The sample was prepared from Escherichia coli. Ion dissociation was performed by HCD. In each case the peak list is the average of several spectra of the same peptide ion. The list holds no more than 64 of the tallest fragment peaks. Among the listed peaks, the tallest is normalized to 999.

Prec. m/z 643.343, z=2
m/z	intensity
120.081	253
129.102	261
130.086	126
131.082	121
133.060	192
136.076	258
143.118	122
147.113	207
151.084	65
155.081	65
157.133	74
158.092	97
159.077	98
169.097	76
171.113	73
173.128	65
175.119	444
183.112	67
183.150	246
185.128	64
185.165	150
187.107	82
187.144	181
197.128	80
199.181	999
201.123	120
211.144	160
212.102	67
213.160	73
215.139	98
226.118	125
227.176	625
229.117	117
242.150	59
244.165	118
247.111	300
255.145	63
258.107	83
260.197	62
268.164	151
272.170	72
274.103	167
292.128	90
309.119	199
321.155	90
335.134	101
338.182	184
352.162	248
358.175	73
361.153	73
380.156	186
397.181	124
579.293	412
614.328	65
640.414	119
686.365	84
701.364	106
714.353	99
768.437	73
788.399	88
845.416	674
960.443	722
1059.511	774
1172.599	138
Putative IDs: {"ILVDGSSYLYR": "99%"}
PTMs: none
Taxon: Escherichia coli
Stretches of unproven order: Y8-L9
Matched peaks:
m/z 136.076: Imm-Y
m/z 158.092: y1-NH3
m/z 175.119: y1
m/z 185.165: internal-LV-CO
m/z 199.181: a2
m/z 213.160: internal-LV
m/z 227.176: b2
m/z 321.155: y2-NH3
m/z 338.182: y2
m/z 614.328: y4
m/z 701.364: y5
m/z 788.399: y6
m/z 845.416: y7
m/z 960.443: y8
m/z 1059.511: y9
m/z 1172.599: y10